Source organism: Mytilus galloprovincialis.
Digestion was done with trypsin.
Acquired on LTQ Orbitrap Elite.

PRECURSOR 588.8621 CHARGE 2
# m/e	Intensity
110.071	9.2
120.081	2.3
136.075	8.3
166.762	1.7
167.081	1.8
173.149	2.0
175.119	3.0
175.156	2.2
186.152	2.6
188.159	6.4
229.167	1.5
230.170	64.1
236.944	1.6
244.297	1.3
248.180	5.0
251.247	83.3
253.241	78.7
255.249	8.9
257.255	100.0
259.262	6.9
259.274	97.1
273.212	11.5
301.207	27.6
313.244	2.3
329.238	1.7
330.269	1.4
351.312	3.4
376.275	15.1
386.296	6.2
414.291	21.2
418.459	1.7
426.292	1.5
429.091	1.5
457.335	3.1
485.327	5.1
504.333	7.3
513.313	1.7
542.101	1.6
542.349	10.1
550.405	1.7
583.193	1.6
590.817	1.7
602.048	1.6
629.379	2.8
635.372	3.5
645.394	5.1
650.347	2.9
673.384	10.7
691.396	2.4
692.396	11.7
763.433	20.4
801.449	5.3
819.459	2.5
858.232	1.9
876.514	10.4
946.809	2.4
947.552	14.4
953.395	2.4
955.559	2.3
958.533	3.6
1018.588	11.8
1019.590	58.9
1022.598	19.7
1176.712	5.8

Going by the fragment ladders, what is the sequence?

Neutral mass 1175.710 Da (precursor m/z 588.8621, 2+).

Series: y; read from: C-terminus; start: water plus a proton (19.018):
y1 376.275: +357.257 = K(+229.16)
y2 504.333: +128.058 = Q
y3 635.372: +131.039 = M
y4 692.396: +57.024 = G
y5 763.433: +71.037 = A
y6 876.514: +113.081 = L/I
Last y ion to whole peptide (MH+): 300.20 = A with the terminal +229.16

b ladder (N-terminus first), start = proton (1.007):
b1 301.207: +300.200 = A with the terminal +229.16
b2 414.291: +113.084 = L/I
b3 485.327: +71.036 = A
b4 542.349: +57.022 = G
b5 673.384: +131.035 = M
b6 801.449: +128.065 = Q
Interval from the last b ion to the full peptide (MH+ less H2O): 357.26 = K(+229.16)

Peptide matched to the spectrum: (tmt)-AIAGMQK(tmt), computed mass 1175.710 Da. Note that the steps do not separate L from I.

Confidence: near certain
Assigned peaks:
230.170	tag ion
273.212	a1
301.207	b1
376.275	y1
386.296	a2
414.291	b2
457.335	a3
485.327	b3
504.333	y2
542.349	b4
635.372	y3
645.394	a5
673.384	b5
692.396	y4
763.433	y5
801.449	b6
876.514	y6
1176.712	precursor